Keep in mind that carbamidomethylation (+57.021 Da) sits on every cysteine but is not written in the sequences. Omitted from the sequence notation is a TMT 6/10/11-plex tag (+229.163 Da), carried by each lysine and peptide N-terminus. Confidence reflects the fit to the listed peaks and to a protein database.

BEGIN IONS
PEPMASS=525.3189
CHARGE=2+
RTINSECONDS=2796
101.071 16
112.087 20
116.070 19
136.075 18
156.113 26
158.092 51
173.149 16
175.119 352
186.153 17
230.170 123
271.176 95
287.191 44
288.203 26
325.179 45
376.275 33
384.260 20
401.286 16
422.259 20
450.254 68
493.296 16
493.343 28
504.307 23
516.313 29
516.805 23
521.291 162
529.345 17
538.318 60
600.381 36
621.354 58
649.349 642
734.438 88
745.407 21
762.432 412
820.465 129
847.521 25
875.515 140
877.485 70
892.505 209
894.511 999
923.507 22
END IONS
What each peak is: 175.119 [y1], 288.203 [y2], 401.286 [y3], 529.345 [y4], 600.381 [y5], 287.191 [b1], 450.254 [b2], 521.291 [b3], 649.349 [b4], 762.432 [b5], 875.515 [b6], 158.092 [y1-NH3], 271.176 [y2-NH3], 384.260 [y3-NH3], 745.407 [b5-NH3], 422.259 [a2], 493.296 [a3], 621.354 [a4], 734.438 [a5], 847.521 [a6], 516.313 [parent-H2O^2], 516.805 [parent-NH3^2], 101.071 [Q immonium], 112.087 [R-NH3 immonium], 136.075 [Y immonium], 230.170 [cleaved tag]
Proposed peptide: GYAQILR (very high, 99%)
Chemical formula: C45[13C]4H81N12[15N]O12; Error: +0.0 ppm; Matched intensity: 60%; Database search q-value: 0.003; Protein match: Aconitate hydratase, mitochondrial (ACO2, A0ABI8ADN6); Position in protein: 438-444; Residues the ladder does not order: none

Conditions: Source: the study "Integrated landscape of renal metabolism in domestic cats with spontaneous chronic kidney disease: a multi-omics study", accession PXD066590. The sample material stems from Felis catus. Recorded for this sample: material: kidney cortex. The enzyme used for digestion was trypsin. Source instrument: Orbitrap Fusion Lumos.